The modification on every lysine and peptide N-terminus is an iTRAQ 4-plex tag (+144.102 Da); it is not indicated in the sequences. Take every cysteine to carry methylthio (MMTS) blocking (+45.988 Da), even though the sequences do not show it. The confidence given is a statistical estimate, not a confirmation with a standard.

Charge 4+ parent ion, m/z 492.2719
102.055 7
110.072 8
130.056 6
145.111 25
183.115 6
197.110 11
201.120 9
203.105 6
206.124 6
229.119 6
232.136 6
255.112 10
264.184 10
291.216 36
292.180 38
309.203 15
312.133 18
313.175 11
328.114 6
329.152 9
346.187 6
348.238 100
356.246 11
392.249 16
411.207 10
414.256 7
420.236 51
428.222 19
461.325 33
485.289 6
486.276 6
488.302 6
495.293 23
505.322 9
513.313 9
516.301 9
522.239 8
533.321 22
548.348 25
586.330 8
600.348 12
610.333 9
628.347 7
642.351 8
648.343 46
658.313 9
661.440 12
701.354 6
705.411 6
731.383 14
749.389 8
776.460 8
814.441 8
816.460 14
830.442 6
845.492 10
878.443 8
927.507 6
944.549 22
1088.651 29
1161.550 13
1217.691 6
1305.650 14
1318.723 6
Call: FQLDTEVGRDISLGK - high
Calculated monoisotopic mass: 1965.0775 Da
Mass error: -9.6 ppm
Explained intensity: 62%
Cleavages seen: 13 of 14
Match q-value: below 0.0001
Precursor neutral mass: 1965.058 Da
Order taken from the database: G8-R9
Annotated peaks:
y2 348.238
b2 420.236
b4 648.343
b1 292.180
y1 291.216
y3 461.325
y9 1088.651
y4 548.348
y8++ 495.293
b3 533.321
internal VGRD 428.222
a2 392.249
b5-H2O 731.383
b10 1305.650
y10-H2O++ 600.348
y5 661.440
a1 264.184
b3-NH3 516.301
a3 505.322
y6 776.460
b5 749.389
b6 878.443
imm. E 102.055
b11-NH3++ 701.354
y10 1217.691
y11 1318.723
internal LD 229.119

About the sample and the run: Sample organism: Acidithiobacillus ferrooxidans ATCC 53993. Enzyme used for proteolysis: trypsin. Measurements were performed with TripleTOF 5600 as the instrument.